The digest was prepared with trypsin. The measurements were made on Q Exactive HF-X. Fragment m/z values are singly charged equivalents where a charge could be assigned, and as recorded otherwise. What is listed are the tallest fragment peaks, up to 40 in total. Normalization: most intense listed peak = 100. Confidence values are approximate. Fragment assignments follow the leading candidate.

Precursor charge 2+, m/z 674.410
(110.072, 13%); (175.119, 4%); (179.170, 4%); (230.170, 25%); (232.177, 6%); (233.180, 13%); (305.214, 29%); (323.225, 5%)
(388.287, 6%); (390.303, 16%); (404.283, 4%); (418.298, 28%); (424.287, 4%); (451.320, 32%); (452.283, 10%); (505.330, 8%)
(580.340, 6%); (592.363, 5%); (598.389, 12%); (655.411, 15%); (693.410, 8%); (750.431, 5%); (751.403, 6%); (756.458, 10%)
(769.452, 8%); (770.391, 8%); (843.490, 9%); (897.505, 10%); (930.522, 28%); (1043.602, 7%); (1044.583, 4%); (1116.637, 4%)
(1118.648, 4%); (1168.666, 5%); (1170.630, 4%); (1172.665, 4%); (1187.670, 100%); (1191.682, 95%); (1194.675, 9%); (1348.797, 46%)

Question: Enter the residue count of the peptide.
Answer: Its length is 7 residues.

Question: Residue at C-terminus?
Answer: Lysine, i.e. K.

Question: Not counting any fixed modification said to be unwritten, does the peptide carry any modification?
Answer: Yep: a TMTpro tag on the N-terminus and a TMTpro tag on K7.

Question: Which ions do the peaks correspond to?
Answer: y1 +K[TMTpro] at 451.320 | y2 +F at 598.389 | y3 +G at 655.411 | y4 +T at 756.458 | y5 +S at 843.490 | y6 +S at 930.522 | b1 +[TMTpro]-I at 418.298 | b2 +S at 505.330 | b3 +S at 592.363 | b4 +T at 693.410 | b5 +G at 750.431 | b6 +F at 897.505 | a1 at 390.303 | intact tag at 305.214

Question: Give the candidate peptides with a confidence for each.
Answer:
- [TMTpro]-ISSTGFK[TMTpro] (99%)

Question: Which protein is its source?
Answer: NADH dehydrogenase [ubiquinone] 1 alpha subcomplex subunit 1 (NDUFA1, A0A9F2R5H7), residues 72 to 78.